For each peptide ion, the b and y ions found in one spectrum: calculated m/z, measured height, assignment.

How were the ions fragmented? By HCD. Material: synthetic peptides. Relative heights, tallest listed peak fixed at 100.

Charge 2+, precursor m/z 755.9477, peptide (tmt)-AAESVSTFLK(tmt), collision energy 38
(301.207 | 80) <b1>
(372.244 | 50) <b2>
(376.276 | 100) <y1>
(489.360 | 46) <y2>
(501.287 | 69) <b3>
(588.319 | 73) <b4>
(636.428 | 36) <y3>
(687.387 | 46) <b5>
(737.476 | 24) <y4>
(774.419 | 33) <b6>
(824.508 | 51) <y5>
(875.467 | 28) <b7>
(923.576 | 13) <y6>
(1010.608 | 21) <y7>
(1022.536 | 23) <b8>
(1135.620 | 16) <b9>
(1139.651 | 11) <y8>
(1210.688 | 15) <y9>

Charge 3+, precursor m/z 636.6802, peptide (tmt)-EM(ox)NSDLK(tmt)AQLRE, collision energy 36
(359.213 | 7) <b1>
(543.845 | 100) <y7^2+>
(601.359 | 7) <y8^2+>
(646.850 | 7) <b7^2+>
(822.350 | 7) <b5>

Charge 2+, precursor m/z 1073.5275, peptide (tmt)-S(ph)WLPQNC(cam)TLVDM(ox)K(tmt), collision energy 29
(376.276 | 13) <y1>
(397.169 | 30) <b1>
(523.311 | 48) <y2>
(583.248 | 8) <b2>
(638.338 | 16) <y3>
(696.332 | 100) <b3>
(725.865 | 14) <y10^2+>
(737.406 | 7) <y4>
(782.407 | 2) <y11^2+>
(850.491 | 4) <y5>
(921.443 | 4) <b5>
(951.538 | 6) <y6>
(1035.486 | 5) <b6>
(1111.569 | 3) <y7>
(1225.612 | 7) <y8>
(1353.670 | 2) <y9>
(1450.723 | 67) <y10>
(1508.717 | 5) <b10>
(1563.807 | 4) <y11>
(1623.744 | 7) <b11>
(1749.886 | 6) <y12>

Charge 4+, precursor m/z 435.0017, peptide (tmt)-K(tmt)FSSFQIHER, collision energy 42
(175.119 | 100) <y1>
(221.114 | 18) <y3^2+>
(294.218 | 33) <b1^2+>
(304.162 | 29) <y2>
(367.752 | 28) <b2^2+>
(411.268 | 55) <b3^2+>
(441.220 | 51) <y3>
(454.784 | 59) <b4^2+>
(528.318 | 15) <b5^2+>
(554.305 | 21) <y4>
(587.428 | 6) <b1>
(592.347 | 6) <b6^2+>
(682.363 | 5) <y5>
(821.529 | 3) <b3>
(908.561 | 4) <b4>

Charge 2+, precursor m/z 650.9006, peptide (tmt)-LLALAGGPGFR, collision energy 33
(175.119 | 33) <y1>
(343.254 | 100) <b1>
(456.338 | 58) <b2>
(476.262 | 10) <y4>
(527.375 | 55) <b3>
(533.283 | 8) <y5>
(590.305 | 27) <y6>
(640.460 | 50) <b4>
(661.342 | 37) <y7>
(711.497 | 34) <b5>
(768.518 | 19) <b6>
(774.426 | 34) <y8>
(825.540 | 45) <b7>
(845.463 | 54) <y9>
(958.547 | 69) <y10>
(979.614 | 12) <b9>
(1126.682 | 5) <b10>

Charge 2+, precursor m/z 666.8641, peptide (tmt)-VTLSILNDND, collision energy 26
(248.088 | 15) <y2>
(329.239 | 3) <b1>
(363.115 | 7) <y3>
(430.286 | 4) <b2>
(477.158 | 9) <y4>
(543.370 | 10) <b3>
(590.242 | 7) <y5>
(630.402 | 39) <b4>
(743.486 | 100) <b5>
(856.570 | 77) <b6>
(970.613 | 21) <b7>
(1085.640 | 25) <b8>

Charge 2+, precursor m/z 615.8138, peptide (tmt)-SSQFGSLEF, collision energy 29
(166.086 | 21) <y1>
(295.129 | 7) <y2>
(532.293 | 33) <b3>
(679.361 | 16) <b4>
(736.383 | 30) <b5>
(823.415 | 100) <b6>
(936.499 | 51) <b7>
(1065.541 | 23) <b8>

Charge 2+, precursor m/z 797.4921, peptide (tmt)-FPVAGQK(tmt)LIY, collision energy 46
(377.239 | 100) <b1>
(474.291 | 19) <b2>
(573.360 | 26) <b3>
(593.871 | 8) <b7^2+>
(644.397 | 13) <b4>
(650.413 | 2) <b8^2+>
(701.418 | 8) <b5>
(765.507 | 9) <y4>
(829.477 | 11) <b6>
(893.566 | 2) <y5>
(950.587 | 6) <y6>
(1021.624 | 6) <y7>
(1120.693 | 1) <y8>
(1217.745 | 4) <y9>